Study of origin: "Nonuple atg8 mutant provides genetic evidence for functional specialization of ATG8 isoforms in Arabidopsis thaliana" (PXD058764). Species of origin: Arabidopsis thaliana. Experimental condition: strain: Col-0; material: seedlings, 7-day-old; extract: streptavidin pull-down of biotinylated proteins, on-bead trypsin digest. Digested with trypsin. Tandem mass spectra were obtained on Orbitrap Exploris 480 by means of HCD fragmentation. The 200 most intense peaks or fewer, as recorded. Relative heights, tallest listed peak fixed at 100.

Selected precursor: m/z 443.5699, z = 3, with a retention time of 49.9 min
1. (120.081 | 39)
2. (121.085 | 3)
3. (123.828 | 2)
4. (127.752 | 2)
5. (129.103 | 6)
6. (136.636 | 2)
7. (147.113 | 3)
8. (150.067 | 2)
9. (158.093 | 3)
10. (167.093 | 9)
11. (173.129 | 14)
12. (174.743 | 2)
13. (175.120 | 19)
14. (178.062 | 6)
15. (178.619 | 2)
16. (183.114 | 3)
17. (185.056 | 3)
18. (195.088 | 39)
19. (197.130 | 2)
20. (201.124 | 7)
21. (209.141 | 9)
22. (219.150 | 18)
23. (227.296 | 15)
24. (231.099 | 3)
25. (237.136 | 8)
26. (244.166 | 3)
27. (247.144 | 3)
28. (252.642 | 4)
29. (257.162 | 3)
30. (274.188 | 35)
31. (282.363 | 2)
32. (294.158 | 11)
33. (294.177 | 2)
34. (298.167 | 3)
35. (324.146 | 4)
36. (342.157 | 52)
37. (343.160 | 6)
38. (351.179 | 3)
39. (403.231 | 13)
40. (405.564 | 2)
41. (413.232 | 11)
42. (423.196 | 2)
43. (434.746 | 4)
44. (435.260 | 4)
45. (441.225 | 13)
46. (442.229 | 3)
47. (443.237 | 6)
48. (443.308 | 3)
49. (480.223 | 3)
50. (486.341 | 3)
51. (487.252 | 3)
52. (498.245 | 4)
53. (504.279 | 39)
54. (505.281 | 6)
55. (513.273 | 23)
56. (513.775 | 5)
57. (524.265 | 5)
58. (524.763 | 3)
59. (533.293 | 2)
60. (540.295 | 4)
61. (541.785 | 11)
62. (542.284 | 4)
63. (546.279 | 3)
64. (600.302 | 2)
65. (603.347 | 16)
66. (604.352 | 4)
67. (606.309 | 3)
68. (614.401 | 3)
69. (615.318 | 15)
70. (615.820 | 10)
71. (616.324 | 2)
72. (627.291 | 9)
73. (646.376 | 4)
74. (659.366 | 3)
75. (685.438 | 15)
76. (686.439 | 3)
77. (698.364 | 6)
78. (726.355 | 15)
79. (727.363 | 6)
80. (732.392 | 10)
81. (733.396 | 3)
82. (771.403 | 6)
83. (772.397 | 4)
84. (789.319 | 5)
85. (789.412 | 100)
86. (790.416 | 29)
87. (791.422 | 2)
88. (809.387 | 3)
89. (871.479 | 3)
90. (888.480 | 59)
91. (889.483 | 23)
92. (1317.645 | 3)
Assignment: VFGHVGEVTEVR
Confidence in the match: confident
Modified residues: none | Calculated monoisotopic mass: 1327.6884 Da | Error: -0.4 ppm | Share of listed intensity explained: 82% | Bond coverage: 11 of 11 | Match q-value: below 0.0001 | Residues the ladder does not order: none
Fragment assignments:
m/z 120.081: immonium F
m/z 121.085: immonium F M+1
m/z 158.093: y1-NH3
m/z 167.093: internal GH-CO
m/z 173.129: internal VT-CO
m/z 175.120: y1
m/z 183.114: internal VT-H2O
m/z 195.088: internal GH
m/z 201.124: internal VT
m/z 209.141: internal HV-CO
m/z 219.150: a2
m/z 231.099: internal TE
m/z 237.136: internal HV
m/z 247.144: b2
m/z 252.642: y4++
m/z 257.162: y2-NH3
m/z 274.188: y2
m/z 294.158: internal GHV
m/z 342.157: internal FGH
m/z 343.160: internal FGH M+1
m/z 351.179: internal GHVG
m/z 403.231: y3
m/z 413.232: a4
m/z 441.225: b4
m/z 442.229: b4 M+1
m/z 487.252: y4-NH3
m/z 504.279: y4
m/z 505.281: y4 M+1
m/z 513.273: y9++
m/z 513.775: y9++ M+1
m/z 540.295: b5
m/z 541.785: y10++
m/z 542.284: y10++ M+1
m/z 603.347: y5
m/z 604.352: y5 M+1
m/z 606.309: y11-H2O++
m/z 615.318: y11++
m/z 615.820: y11++ M+1
m/z 616.324: y11++ M+2
m/z 698.364: a7
m/z 726.355: b7
m/z 727.363: b7 M+1
m/z 732.392: y6
m/z 733.396: y6 M+1
m/z 771.403: y7-H2O
m/z 789.412: y7
m/z 790.416: y7 M+1
m/z 791.422: y7 M+2
m/z 888.480: y8
m/z 889.483: y8 M+1